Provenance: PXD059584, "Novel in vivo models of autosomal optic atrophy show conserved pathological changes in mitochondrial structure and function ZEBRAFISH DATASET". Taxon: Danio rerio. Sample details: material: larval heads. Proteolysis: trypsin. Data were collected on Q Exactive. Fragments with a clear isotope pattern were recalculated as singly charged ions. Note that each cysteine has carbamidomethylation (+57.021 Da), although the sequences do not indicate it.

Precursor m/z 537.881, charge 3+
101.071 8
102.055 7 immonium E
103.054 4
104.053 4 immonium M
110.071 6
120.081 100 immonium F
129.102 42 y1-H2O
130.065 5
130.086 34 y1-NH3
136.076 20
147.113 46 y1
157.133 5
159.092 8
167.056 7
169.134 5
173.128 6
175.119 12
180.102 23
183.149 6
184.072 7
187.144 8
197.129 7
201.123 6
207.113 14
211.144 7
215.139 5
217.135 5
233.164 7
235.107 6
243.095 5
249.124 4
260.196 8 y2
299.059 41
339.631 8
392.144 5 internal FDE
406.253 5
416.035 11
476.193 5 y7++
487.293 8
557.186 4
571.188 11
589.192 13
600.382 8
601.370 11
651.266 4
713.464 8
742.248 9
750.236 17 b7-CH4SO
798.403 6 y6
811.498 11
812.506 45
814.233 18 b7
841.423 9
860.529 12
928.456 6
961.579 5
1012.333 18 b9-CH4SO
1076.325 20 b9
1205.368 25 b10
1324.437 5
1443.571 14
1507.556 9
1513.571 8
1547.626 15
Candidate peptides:
  NNDGM[Oxidation]LDFDEFLK plus a calcium ion in place of two protons (+37.947 Da), site not determined (confidence 0.90)
Species: Danio rerio